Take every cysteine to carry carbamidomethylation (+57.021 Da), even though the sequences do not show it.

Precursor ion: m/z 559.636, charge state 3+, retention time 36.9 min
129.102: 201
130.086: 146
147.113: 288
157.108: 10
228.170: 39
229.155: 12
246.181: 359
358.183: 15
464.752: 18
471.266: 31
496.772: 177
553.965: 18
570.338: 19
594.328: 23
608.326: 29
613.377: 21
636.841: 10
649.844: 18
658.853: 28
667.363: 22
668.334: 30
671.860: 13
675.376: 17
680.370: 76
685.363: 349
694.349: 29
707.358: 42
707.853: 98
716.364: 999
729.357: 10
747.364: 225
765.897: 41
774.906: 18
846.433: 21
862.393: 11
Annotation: 716.364 [b13++]; 246.181 [y2]; 685.363 [b6]; 147.113 [y1]; 129.102 [y1-H2O]; 496.772 [y9++]; 130.086 [y1-NH3]; 707.853 [b13-NH3++]; 707.358 [b13-H2O++]; 765.897 [b14++]; 228.170 [y2-H2O]; 471.266 [b4]; 668.334 [b6-NH3]; 608.326 [b11++]; 658.853 [b12++]; 570.338 [b5]; 649.844 [b12-H2O++]; 464.752 [b8++]; 553.965 [precursor-NH3+++]; 358.183 [b3]; 229.155 [y2-NH3]
Candidates:
- RSNLVDSRTSVTDVK - high, 99%
Elemental formula: C68H121N23O26
Calculated mass: 1675.8853 Da
Share of listed intensity explained: 85%
Bond coverage: 9 of 14
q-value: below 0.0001
From protein: Nucleoporin SEH1 (LOC113505304, A0A7E5WSG7)
Position in protein: 115-129
Organism: Trichoplusia ni
Neutral mass: 1675.886 Da
Order taken from the database: R1-N3, S7-R8, T9-V11

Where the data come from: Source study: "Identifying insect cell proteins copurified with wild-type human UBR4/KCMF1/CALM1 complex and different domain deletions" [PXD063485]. The biological source of the sample is Trichoplusia ni. The proteins underwent trypsin digestion. Precursors were fragmented using HCD; instrument: Orbitrap Exploris 480.